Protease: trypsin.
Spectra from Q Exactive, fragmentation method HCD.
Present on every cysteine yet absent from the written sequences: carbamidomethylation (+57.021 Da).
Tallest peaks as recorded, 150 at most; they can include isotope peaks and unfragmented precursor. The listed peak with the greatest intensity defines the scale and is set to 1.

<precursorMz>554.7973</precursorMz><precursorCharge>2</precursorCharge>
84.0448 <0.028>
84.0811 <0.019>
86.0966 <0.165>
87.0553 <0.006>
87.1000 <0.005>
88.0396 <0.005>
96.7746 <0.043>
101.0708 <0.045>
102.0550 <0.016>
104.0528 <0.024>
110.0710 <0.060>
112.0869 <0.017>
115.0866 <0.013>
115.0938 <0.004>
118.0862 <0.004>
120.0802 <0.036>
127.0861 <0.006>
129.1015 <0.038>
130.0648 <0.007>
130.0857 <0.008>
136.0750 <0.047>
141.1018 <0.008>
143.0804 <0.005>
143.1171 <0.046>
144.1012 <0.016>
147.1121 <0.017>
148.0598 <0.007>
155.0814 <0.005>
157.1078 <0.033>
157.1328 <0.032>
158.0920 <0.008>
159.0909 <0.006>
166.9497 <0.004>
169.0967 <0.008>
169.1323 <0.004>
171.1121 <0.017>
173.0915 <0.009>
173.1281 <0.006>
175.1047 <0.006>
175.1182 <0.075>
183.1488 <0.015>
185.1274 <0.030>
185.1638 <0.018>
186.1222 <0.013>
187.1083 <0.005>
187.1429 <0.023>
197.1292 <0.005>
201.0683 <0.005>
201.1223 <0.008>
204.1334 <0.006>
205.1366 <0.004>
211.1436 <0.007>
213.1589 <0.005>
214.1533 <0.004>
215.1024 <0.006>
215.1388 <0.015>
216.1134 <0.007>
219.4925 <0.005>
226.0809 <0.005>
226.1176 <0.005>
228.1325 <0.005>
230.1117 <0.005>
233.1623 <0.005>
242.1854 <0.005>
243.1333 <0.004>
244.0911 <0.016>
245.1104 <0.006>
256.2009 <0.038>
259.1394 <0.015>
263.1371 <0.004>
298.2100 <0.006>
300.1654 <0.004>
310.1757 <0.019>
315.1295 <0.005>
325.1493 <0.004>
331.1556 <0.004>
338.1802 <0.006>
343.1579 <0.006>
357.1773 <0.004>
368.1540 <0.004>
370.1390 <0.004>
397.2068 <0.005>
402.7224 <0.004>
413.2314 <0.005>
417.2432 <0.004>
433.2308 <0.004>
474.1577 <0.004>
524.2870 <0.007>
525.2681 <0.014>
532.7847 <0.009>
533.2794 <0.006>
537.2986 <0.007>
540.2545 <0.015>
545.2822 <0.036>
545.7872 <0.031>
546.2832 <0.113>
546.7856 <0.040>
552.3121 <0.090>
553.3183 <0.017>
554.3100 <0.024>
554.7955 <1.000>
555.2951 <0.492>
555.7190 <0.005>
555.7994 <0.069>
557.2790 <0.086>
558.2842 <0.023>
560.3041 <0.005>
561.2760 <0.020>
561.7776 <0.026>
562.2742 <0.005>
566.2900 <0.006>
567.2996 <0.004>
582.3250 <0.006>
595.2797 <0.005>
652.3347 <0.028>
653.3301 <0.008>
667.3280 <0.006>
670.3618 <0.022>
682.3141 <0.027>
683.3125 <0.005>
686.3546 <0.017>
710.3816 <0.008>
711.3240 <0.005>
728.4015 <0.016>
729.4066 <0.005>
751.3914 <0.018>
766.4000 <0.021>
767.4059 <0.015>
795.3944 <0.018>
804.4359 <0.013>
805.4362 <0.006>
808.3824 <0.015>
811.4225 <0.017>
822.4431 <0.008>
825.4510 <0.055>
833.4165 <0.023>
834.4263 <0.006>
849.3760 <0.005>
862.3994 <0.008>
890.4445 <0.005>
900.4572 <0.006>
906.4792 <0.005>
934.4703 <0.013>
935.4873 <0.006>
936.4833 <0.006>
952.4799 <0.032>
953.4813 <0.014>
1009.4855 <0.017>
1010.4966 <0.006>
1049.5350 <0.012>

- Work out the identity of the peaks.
  175.12 [y1], 552.31 [y4], 667.33 [y5], 766.40 [y6], 952.48 [y7], 557.28 [b4], 670.36 [b5], 833.42 [b6], 934.47 [b7], 157.11 [y1-H2O], 158.09 [y1-NH3], 259.14 [y2-NH3], 540.25 [b4-NH3], 653.33 [b5-NH3], 906.48 [a7], 546.28 [prec-NH3(2+)], 554.80 [prec(2+)], 86.10 [imm(L/I)], 88.04 [imm(D)], 112.09 [imm(R-NH3)], 136.08 [imm(Y)], 159.09 [imm(W)], 87.10 [imm(L/I) isotope], 546.79 [prec-NH3(2+) isotope], 553.32 [y4 isotope], 555.30 [prec(2+) isotope], 555.80 [prec(2+) 2nd isotope], 558.28 [b4 isotope], 767.41 [y6 isotope], 834.43 [b6 isotope], 953.48 [y7 isotope]

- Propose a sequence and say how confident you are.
  RWVDIYTR
Probability: 99%

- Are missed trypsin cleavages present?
  1: after R1.